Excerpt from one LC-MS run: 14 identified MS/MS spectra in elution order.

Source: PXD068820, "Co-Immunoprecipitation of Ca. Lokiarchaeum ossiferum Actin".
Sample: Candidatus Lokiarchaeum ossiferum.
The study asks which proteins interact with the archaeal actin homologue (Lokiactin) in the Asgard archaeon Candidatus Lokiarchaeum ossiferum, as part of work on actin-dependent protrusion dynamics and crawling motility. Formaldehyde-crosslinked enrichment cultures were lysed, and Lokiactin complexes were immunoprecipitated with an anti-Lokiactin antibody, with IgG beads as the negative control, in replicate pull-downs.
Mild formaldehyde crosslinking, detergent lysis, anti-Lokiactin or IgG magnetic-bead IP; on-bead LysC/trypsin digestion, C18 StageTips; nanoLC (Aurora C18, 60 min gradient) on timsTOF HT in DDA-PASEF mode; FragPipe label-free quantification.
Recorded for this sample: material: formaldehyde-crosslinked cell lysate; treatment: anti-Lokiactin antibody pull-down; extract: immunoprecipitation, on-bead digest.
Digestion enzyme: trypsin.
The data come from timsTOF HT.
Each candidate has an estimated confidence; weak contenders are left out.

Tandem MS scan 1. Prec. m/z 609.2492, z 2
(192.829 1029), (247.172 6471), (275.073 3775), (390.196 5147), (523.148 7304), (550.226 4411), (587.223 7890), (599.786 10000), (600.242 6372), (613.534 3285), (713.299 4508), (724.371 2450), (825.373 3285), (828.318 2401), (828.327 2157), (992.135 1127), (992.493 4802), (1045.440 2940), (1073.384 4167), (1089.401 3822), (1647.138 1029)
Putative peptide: KTC[Carbamidomethyl]DYC[Carbamidomethyl]NEK
Confidence: 0.99
Molecular formula: C48H76N14O19S2
Precursor mass error: -1.2 ppm
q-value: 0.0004
Annotated peaks: {"390.196": "y3", "550.226": "y4", "600.242": "parent-H2O^2+", "713.299": "y5", "828.318": "y6", "1089.401": "y8"}

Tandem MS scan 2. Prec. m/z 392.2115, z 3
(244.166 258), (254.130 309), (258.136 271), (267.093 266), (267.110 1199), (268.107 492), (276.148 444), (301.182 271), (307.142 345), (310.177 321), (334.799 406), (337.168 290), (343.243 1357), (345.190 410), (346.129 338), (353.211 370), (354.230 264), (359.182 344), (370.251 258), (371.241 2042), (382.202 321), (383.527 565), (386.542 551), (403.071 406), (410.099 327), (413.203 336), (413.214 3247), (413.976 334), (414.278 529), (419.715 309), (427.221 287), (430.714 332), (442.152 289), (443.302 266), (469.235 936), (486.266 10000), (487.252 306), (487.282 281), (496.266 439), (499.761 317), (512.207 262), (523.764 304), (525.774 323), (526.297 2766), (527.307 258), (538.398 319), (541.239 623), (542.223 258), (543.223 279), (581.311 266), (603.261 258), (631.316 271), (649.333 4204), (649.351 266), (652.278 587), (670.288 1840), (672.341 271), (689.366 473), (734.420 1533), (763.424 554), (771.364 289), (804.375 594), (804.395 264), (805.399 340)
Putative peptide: RTIDYIHEK
Confidence: 0.99
Molecular formula: C52H83N15O16
Precursor mass error: -1.3 ppm
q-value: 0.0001
Annotated peaks: {"267.110": "int HE", "343.243": "a3", "345.190": "y5^2+", "371.241": "b3", "386.542": "parent-NH3^3+", "413.214": "y3", "469.235": "b4-NH3", "486.266": "b4", "526.297": "y4", "631.316": "b5-H2O", "649.333": "b5", "672.341": "y5-NH3", "689.366": "y5", "804.395": "y6"}

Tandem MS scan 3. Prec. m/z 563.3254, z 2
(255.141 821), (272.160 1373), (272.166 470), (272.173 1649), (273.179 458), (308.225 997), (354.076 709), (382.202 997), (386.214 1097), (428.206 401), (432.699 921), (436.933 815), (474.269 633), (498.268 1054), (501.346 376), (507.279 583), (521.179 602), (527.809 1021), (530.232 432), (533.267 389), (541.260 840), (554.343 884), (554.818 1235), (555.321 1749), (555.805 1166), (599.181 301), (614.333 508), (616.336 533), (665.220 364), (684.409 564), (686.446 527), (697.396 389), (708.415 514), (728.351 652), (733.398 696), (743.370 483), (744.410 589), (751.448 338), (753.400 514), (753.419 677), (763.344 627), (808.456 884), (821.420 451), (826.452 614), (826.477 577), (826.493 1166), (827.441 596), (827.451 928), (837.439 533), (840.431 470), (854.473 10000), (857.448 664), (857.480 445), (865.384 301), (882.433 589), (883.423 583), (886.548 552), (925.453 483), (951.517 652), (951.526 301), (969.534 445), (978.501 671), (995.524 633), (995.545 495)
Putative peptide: ILEGVRGEPR
Confidence: 0.90
Molecular formula: C48H84N16O15
Precursor mass error: +5.4 ppm
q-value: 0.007
Annotated peaks: {"255.141": "y2-NH3", "272.173": "y2", "498.268": "y9-NH3^2+", "554.818": "parent-NH3^2+", "614.333": "y5", "708.415": "b7-NH3", "753.400": "y7-NH3", "826.477": "a8", "837.439": "b8-NH3", "854.473": "b8", "882.433": "y8-NH3", "951.526": "b9", "995.524": "y9-NH3"}

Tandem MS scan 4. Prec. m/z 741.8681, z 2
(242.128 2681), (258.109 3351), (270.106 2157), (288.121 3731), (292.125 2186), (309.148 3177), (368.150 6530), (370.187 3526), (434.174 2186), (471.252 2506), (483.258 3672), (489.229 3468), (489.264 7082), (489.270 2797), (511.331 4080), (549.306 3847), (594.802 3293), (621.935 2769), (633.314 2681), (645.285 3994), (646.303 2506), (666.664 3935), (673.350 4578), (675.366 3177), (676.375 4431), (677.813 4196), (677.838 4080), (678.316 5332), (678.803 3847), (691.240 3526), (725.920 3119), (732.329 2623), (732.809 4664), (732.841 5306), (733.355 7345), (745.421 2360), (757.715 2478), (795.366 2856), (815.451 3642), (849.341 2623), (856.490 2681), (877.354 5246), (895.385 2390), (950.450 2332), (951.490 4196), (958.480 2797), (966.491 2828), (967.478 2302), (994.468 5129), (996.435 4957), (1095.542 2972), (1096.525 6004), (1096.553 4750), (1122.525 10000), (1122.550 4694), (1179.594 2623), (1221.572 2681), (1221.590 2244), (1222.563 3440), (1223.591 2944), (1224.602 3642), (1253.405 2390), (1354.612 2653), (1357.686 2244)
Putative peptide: KMQEQYSVQVDK
Confidence: 0.99
Molecular formula: C63H103N17O22S
Precursor mass error: +2.2 ppm
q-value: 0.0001
Annotated peaks: {"242.128": "b2-H2O", "370.187": "b3-H2O", "471.252": "y4-H2O", "489.229": "b8-NH3^2+", "489.264": "y4", "675.366": "y6", "677.813": "y11^2+", "678.316": "y11^2+ isotope", "733.355": "parent-NH3^2+", "895.385": "b7", "966.491": "y8", "994.468": "b8", "1095.542": "y9", "1122.525": "b9", "1221.590": "b10", "1223.591": "y10", "1224.602": "y10 isotope", "1354.612": "y11"}

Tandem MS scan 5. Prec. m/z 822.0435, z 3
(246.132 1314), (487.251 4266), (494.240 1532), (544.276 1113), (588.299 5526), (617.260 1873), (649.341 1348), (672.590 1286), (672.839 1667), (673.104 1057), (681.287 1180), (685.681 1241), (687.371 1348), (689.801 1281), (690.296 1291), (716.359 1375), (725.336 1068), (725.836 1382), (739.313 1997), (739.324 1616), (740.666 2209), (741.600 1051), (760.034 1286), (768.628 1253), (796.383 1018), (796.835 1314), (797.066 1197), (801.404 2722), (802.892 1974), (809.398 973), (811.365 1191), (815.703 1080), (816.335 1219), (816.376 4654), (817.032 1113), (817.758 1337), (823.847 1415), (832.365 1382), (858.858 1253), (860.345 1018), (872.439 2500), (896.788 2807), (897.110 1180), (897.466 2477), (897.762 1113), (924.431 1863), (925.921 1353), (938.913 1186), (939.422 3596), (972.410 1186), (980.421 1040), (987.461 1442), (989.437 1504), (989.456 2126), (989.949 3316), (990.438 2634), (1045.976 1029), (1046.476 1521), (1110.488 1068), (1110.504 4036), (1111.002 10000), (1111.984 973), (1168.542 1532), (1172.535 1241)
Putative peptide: MIENENESSKTDVDANVTPQDK
Confidence: 0.99
Molecular formula: C99H162N28O43S
Precursor mass error: +0.6 ppm
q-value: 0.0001
Annotated peaks: {"487.251": "y4", "494.240": "y9^2+", "588.299": "y5", "617.260": "b5", "681.287": "b12-NH3^2+", "687.371": "y6", "689.801": "b12^2+", "739.324": "b13^2+", "740.666": "y20^3+", "796.835": "b14^2+", "801.404": "y7", "802.892": "y15^2+", "816.376": "parent-NH3^3+", "823.847": "b15-NH3^2+", "832.365": "b15^2+", "860.345": "b7", "872.439": "y8", "924.431": "y17^2+", "938.913": "b17^2+", "980.421": "b18-H2O^2+", "987.461": "y9", "989.437": "b18^2+", "1045.976": "y19^2+", "1046.476": "y19^2+ isotope", "1110.504": "y20^2+", "1111.002": "y20^2+ isotope"}

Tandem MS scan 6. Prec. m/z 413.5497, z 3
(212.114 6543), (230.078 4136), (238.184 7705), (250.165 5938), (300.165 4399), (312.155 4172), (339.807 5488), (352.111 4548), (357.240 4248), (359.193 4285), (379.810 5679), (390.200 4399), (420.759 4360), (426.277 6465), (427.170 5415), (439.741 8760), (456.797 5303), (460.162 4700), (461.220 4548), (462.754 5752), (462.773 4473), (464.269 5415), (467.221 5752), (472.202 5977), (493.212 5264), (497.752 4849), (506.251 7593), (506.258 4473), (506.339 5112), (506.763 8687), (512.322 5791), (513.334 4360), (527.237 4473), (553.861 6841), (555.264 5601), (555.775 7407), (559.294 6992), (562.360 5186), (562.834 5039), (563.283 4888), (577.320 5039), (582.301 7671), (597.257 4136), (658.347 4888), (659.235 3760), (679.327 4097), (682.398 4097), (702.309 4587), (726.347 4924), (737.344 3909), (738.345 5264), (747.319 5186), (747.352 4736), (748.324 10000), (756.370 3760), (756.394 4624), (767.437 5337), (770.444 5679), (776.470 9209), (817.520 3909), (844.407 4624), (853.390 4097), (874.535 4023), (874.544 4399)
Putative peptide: LNDELHELQK
Confidence: 0.90
Molecular formula: C53H87N15O19
Precursor mass error: -2.4 ppm
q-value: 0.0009
Annotated peaks: {"439.741": "y7-H2O^2+", "472.202": "b4", "497.752": "y8-NH3^2+", "506.258": "y8^2+", "563.283": "y9^2+", "767.437": "y6"}

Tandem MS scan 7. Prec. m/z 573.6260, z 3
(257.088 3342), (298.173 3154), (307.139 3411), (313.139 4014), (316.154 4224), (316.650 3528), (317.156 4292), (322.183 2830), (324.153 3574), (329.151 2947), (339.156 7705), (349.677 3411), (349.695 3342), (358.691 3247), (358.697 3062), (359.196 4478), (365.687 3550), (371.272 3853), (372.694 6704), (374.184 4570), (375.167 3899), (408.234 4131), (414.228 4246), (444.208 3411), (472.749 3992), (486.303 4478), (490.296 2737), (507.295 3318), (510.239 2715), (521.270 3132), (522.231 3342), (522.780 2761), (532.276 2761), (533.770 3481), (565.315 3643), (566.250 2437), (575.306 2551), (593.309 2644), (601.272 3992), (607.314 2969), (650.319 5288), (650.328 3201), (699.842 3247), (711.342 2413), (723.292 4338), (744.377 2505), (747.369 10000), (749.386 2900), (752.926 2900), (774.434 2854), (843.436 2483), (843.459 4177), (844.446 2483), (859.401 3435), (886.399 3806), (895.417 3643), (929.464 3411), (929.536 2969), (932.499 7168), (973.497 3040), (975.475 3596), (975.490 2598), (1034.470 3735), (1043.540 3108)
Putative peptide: HLAHDGIVEPETIC[Carbamidomethyl]K
Confidence: 0.99
Molecular formula: C74H119N21O24S
Precursor mass error: +6.1 ppm
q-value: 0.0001
Annotated peaks: {"307.139": "y2", "316.154": "b6^2+", "316.650": "y5-H2O^2+", "322.183": "b3", "372.694": "b7^2+", "374.184": "y6^2+", "375.167": "int TIC[Carbamidomethyl]", "521.270": "y4", "650.319": "y5", "744.377": "b7", "747.369": "y6", "843.436": "b8", "844.446": "b8 isotope", "859.401": "y7-NH3", "975.475": "y8"}

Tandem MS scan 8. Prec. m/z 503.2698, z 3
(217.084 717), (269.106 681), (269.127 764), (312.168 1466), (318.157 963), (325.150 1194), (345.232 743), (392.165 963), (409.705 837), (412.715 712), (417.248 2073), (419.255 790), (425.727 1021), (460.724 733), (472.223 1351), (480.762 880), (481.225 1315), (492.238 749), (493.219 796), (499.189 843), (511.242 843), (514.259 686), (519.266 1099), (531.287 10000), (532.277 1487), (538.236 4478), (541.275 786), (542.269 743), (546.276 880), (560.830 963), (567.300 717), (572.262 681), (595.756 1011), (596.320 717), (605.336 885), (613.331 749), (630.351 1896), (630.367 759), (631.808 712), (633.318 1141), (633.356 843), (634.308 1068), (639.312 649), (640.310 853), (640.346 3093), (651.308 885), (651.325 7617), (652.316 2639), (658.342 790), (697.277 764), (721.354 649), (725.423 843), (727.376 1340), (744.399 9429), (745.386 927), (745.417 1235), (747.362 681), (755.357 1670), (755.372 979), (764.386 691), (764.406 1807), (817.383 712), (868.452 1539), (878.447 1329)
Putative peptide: GTGHGQIINVNIER
Confidence: 0.90
Molecular formula: C63H106N22O21
Precursor mass error: -1.8 ppm
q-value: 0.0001
Annotated peaks: {"392.165": "b5-H2O", "417.248": "y3", "514.259": "y4-NH3", "531.287": "y4", "538.236": "b6", "546.276": "b11^2+", "613.331": "y5-NH3", "630.351": "y5", "633.318": "b7-H2O", "651.325": "b7", "658.342": "b13-H2O^2+", "727.376": "y6-NH3", "744.399": "y6", "764.406": "b8", "878.447": "b9"}

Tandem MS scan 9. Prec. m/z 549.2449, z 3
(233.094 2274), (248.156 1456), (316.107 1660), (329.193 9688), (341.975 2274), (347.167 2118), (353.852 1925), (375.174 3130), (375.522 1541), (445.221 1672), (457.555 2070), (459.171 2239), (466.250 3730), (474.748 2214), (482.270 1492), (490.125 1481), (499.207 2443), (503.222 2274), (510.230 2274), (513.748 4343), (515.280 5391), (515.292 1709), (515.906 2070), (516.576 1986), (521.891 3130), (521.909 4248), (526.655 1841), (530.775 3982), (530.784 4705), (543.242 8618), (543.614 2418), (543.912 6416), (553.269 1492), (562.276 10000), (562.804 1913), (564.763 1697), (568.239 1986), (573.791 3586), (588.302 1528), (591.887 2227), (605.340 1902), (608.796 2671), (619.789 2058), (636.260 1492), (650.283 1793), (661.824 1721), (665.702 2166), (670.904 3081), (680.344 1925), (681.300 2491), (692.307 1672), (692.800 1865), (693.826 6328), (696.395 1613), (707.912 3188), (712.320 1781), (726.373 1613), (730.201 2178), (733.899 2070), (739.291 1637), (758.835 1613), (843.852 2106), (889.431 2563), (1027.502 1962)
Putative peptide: EMFDPHYIM[Oxidation]HPGR
Confidence: 0.99
Molecular formula: C73H104N20O20S2
Precursor mass error: -2.9 ppm
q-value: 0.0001
Annotated peaks: {"233.094": "a2", "329.193": "y3", "445.221": "y7^2+", "466.250": "y4", "513.748": "y8^2+", "543.242": "parent-H2O^3+", "562.276": "y9^2+", "619.789": "y10^2+", "726.373": "y6", "739.291": "b6-H2O", "758.835": "y12^2+", "889.431": "y7"}

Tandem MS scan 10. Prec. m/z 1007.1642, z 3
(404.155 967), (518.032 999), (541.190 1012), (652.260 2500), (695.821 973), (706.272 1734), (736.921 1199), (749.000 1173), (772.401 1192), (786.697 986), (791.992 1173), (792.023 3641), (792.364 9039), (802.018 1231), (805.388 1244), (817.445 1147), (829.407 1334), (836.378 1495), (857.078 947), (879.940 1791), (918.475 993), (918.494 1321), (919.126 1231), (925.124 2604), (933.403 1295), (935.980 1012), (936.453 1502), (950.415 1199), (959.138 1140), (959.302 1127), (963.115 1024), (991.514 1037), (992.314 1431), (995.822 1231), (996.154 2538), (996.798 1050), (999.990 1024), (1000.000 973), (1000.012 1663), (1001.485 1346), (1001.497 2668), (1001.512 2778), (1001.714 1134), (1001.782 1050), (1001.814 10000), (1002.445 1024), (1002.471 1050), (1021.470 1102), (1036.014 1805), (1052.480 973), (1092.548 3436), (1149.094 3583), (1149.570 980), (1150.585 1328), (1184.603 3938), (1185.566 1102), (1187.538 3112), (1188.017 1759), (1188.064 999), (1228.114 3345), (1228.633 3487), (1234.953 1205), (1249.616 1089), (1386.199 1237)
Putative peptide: FTSDNSALNAQLTDTSAQHVTQTQALEK
Confidence: 0.90
Molecular formula: C126H203N37O49
Precursor mass error: +5.9 ppm
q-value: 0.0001
Annotated peaks: {"652.260": "b6", "706.272": "b7-NH3", "817.445": "y7", "836.378": "b8", "918.494": "y8", "933.403": "b9-NH3", "935.980": "y17^2+", "950.415": "b9", "991.514": "y18-NH3^2+", "1000.012": "y18^2+", "1001.485": "parent-NH3^3+", "1021.470": "b10", "1092.548": "y20^2+", "1149.094": "y21^2+", "1184.603": "y22^2+", "1228.114": "y23^2+", "1386.199": "y26^2+"}

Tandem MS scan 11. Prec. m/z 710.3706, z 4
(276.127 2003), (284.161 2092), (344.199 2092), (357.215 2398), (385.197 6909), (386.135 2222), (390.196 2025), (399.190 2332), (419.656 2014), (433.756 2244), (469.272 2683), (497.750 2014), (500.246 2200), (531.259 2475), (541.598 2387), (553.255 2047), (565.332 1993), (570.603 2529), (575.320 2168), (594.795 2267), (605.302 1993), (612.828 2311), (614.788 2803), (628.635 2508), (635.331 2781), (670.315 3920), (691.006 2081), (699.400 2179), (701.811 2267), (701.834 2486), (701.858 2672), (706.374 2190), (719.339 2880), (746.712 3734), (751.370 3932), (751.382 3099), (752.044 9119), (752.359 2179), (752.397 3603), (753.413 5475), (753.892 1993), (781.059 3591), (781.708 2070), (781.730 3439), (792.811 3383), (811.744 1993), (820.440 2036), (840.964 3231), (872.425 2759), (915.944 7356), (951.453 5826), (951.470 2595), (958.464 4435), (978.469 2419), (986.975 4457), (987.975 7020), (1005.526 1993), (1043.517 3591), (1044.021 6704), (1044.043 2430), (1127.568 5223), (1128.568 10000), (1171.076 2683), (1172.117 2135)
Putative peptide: IAAELSPALAASNQTATSREDHVMAVGK
Confidence: 0.90
Molecular formula: C119H200N36O42S
Precursor mass error: +6.7 ppm
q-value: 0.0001
Annotated peaks: {"357.215": "y4-NH3", "751.370": "y14^2+", "752.044": "y22^3+", "753.413": "b8", "781.059": "y23^3+", "872.425": "y16^2+", "915.944": "y17^2+", "951.453": "y18^2+", "978.469": "y19-NH3^2+", "986.975": "y19^2+", "1043.517": "y20^2+", "1044.021": "y20^2+ isotope", "1127.568": "y22^2+", "1171.076": "y23^2+"}

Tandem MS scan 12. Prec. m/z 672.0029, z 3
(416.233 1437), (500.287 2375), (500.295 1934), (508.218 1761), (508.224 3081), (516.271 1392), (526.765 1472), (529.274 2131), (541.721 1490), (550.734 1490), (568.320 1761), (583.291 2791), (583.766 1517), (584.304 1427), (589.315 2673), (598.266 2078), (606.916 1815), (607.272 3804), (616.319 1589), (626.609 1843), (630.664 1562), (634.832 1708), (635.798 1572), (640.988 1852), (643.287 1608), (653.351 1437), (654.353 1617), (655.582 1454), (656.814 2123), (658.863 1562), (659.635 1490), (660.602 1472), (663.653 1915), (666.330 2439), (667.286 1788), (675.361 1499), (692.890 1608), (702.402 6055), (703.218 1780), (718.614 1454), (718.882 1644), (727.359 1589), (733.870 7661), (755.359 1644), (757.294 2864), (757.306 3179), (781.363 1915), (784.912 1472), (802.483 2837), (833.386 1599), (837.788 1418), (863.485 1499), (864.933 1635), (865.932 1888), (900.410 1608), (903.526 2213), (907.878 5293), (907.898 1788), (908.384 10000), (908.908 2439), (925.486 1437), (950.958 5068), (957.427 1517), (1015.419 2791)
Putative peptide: LGDDVERDDPTVLELEAK
Confidence: 0.90
Molecular formula: C85H140N22O34
Precursor mass error: -1.7 ppm
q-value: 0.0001
Annotated peaks: {"500.287": "y9^2+", "508.218": "b9^2+", "589.315": "y5", "598.266": "b11-H2O^2+", "607.272": "b11^2+", "656.814": "b12^2+", "666.330": "parent-NH3^3+", "702.402": "y6", "864.933": "y15^2+", "900.410": "b8", "950.958": "y17^2+", "1015.419": "b9"}

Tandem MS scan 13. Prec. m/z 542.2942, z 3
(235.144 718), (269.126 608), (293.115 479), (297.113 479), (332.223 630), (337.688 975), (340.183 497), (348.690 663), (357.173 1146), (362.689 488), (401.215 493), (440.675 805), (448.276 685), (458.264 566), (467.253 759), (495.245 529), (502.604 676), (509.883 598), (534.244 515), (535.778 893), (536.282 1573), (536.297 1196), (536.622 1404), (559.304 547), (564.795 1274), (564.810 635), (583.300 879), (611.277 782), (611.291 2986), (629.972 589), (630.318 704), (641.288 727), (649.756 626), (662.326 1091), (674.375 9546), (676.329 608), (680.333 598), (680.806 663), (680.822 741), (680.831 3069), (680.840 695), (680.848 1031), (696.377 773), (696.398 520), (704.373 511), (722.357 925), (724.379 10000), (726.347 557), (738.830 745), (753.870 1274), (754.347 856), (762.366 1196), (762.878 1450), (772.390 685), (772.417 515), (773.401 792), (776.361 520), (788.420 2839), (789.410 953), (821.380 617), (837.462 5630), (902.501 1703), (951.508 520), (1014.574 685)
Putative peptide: SRYGFLLNPELTSK
Confidence: 0.90
Molecular formula: C74H117N19O22
Precursor mass error: -0.8 ppm
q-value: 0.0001
Annotated peaks: {"337.688": "y6^2+", "362.689": "b6^2+", "448.276": "y4", "467.253": "b8-H2O^2+", "536.297": "parent-H2O^3+", "536.622": "parent-NH3^3+", "559.304": "y5-H2O", "583.300": "a5", "611.291": "b5", "674.375": "y6", "696.377": "b12^2+", "724.379": "b6", "788.420": "y7", "837.462": "b7", "951.508": "b8", "1014.574": "y9"}

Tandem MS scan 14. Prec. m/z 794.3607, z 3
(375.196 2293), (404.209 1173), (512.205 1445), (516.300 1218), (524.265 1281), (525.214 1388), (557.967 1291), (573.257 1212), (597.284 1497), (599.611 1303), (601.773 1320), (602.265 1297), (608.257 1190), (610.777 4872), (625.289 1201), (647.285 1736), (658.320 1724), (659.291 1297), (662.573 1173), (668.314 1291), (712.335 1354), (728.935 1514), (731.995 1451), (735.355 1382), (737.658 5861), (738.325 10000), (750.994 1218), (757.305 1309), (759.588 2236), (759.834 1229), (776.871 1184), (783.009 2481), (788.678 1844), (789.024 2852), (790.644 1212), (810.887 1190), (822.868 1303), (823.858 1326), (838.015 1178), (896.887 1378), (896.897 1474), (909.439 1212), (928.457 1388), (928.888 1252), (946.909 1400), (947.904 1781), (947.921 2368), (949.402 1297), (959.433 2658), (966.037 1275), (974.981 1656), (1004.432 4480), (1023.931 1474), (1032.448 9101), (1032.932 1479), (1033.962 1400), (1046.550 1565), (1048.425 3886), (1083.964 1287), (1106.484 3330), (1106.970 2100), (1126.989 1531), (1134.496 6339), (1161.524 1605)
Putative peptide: LGFGNTFTNHMLYMEYDEAK
Confidence: 0.90
Molecular formula: C107H153N25O33S2
Precursor mass error: +4.1 ppm
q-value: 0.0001
Annotated peaks: {"375.196": "b4", "573.257": "b6-NH3", "601.773": "b11-H2O^2+", "602.265": "b11-NH3^2+", "608.257": "y5-NH3", "610.777": "b11^2+", "625.289": "y5", "658.320": "b12-H2O^2+", "737.658": "y18^3+", "788.678": "parent-NH3^3+", "822.868": "y13^2+", "946.909": "y15^2+", "1023.931": "y17-NH3^2+", "1032.448": "y17^2+", "1048.425": "y8", "1134.496": "y19^2+", "1161.524": "y9"}